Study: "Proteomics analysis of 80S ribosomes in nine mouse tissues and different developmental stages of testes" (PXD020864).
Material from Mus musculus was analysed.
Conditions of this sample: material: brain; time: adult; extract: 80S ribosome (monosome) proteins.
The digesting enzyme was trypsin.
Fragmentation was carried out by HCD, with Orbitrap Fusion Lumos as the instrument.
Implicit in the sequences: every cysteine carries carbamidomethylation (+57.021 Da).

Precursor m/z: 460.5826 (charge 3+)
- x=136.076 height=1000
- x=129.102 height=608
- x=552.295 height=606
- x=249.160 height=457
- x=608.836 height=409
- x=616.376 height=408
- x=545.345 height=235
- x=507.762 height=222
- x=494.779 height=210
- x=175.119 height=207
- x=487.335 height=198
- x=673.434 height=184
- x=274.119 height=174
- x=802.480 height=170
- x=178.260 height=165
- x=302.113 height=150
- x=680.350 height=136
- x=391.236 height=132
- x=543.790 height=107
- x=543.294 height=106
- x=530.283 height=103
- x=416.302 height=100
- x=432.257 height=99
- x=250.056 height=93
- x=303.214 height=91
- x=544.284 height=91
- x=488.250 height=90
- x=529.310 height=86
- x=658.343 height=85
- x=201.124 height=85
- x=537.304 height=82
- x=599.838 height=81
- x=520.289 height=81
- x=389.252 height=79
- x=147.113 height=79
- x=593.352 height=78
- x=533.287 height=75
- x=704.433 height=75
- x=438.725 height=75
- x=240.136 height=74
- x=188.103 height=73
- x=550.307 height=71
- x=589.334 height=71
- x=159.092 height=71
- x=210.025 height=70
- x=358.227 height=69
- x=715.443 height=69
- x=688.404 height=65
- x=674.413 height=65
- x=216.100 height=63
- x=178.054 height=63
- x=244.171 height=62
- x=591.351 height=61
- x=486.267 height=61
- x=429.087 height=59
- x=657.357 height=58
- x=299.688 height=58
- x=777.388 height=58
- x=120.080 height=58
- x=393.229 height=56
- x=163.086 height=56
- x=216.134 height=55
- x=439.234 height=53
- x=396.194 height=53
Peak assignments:
- 147.113: y1 +K
- 303.214: y2 +R
- 432.257: y3 +E
- 545.345: y4 +L
- 673.434: y5 +K
- 802.480: y6 +E
- 494.779: y7²⁺ +W
- 552.295: y8²⁺ +D
- 608.836: y9²⁺ +I
- 129.102: y1-H2O
- 393.229: y6-NH3²⁺
- 486.267: y7-NH3²⁺
- 543.294: y8-H2O²⁺
- 249.160: a2
- 274.119: internal DW-CO
- 302.113: internal DW
- 136.076: immonium Y
- 159.092: immonium W
- 543.790: y8-H2O²⁺ isotope
Match: YIDWEKLERK, high
Modifications: none
Elemental formula: C64H98N16O18
Calculated mass: 1378.7245 Da
Precursor mass error: +1.1 ppm
Matched intensity: 54%
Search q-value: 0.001
Observed mass: 1378.726 Da